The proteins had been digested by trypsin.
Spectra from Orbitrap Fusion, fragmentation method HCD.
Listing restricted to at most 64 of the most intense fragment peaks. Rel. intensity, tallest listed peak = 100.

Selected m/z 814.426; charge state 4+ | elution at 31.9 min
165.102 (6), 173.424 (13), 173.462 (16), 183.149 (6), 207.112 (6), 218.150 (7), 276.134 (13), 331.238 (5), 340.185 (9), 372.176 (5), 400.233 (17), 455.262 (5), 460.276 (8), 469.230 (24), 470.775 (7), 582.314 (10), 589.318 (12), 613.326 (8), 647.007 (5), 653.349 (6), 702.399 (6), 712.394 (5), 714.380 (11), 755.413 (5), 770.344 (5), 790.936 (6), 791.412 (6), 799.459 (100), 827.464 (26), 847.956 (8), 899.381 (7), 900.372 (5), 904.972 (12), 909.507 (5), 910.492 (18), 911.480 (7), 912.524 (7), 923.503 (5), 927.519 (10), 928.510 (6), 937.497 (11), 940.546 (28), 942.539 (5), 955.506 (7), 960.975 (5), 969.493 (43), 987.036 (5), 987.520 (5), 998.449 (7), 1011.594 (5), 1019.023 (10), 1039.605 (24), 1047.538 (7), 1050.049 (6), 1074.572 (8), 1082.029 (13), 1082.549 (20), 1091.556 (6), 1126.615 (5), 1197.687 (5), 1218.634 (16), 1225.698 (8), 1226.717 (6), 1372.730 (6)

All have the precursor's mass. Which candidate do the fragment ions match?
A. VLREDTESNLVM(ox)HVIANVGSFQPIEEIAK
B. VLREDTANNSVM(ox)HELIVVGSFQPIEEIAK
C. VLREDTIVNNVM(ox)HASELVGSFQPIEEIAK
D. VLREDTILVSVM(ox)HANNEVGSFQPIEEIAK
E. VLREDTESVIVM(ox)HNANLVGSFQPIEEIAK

The answer is D, VLREDTILVSVM(ox)HANNEVGSFQPIEEIAK. The b and y ion matches total 15 for A, 15 for B, 16 for C, 25 for D and 15 for E.

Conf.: 99%
Identified fragments: 218.150 = y2; 276.134 = FQ internal; 331.238 = y3; 340.185 = PIE internal; 372.176 = IEE internal; 400.233 = y7++; 455.262 = y8-H2O++; 460.276 = y4; 469.230 = PIEE internal; 470.775 = b8++; 582.314 = PIEEI internal; 589.318 = y5; 613.326 = b5; 653.349 = PIEEIA internal; 702.399 = y6; 714.380 = b6; 755.413 = b13++; 790.936 = b14++; 799.459 = y7; 827.464 = b7; 847.956 = b15++; 904.972 = b16++; 909.507 = y8-H2O; 910.492 = y8-NH3; 923.503 = b8-NH3; 927.519 = y8; 940.546 = b8; 960.975 = b17-NH3++; 969.493 = b17++; 1019.023 = b18++; 1039.605 = b9; 1047.538 = b19++; 1074.572 = y9; 1082.029 = b20-H2O++; 1082.549 = b20-NH3++; 1218.634 = y11; 1225.698 = b11; 1372.730 = b12